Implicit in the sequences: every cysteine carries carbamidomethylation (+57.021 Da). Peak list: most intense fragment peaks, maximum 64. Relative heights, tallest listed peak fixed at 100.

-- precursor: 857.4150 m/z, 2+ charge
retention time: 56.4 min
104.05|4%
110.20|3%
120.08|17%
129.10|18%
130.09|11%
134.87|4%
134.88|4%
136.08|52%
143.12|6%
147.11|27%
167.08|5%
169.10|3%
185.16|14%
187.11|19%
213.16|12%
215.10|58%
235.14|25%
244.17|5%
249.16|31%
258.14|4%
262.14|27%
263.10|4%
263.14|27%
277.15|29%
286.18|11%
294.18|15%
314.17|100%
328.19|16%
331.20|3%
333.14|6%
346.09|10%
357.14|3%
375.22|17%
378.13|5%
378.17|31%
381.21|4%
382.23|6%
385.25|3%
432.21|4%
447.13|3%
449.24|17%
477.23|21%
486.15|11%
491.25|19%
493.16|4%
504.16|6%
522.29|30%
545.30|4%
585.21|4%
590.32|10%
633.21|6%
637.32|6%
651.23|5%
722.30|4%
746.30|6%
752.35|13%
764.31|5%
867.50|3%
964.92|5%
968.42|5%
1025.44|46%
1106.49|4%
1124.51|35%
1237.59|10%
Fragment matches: 147.11 = y1 +K; 262.14 = y2 +D; 375.22 = y3 +I; 522.29 = y4 +F; 637.32 = y5 +D; 752.35 = y6 +D; 968.42 = y8 +TD; 1025.44 = y9 +G; 1124.51 = y10 +V; 1237.59 = y11 +I; 215.10 = b2 +VD; 314.17 = b3 +V; 477.23 = b4 +Y; 590.32 = b5 +I; 129.10 = y1-H2O; 130.09 = y1-NH3; 1106.49 = y10-H2O; 187.11 = a2; 286.18 = a3; 449.24 = a4; 185.16 = internal IV-CO; 213.16 = internal IV; 235.14 = internal VY-CO; 249.16 = internal YI-CO; 258.14 = internal VGT; 263.10 = internal DF; 263.14 = internal VY; 277.15 = internal YI; 346.09 = internal DDD; 378.13 = internal DDF; 378.17 = internal DVY; 447.13 = internal TDDD; 491.25 = internal DVYI; 493.16 = internal DDDF; 120.08 = imm(F); 136.08 = imm(Y)
Possible identities: {"VDVYIVGTDDDFIDK": "99%"}
Elemental formula: C77H116N16O28 | Calculated mass: 1712.8145 Da | Precursor mass error: +0.6 ppm | Bond coverage: 12 of 14 | Protein: Chloride anion exchanger (Slc26a3, Q9WVC8) | Protein positions: 672-686 | Protein's organism: Mus musculus | Precursor neutral mass: 1712.815 Da | Residues whose order the peaks leave open: V1-D2, T8-D9

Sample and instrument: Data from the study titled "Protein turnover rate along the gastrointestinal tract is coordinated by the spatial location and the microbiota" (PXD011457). The sample comes from Mus musculus. Sample details: treatment: germ-free. Enzyme used for proteolysis: trypsin. The method of fragmentation was HCD.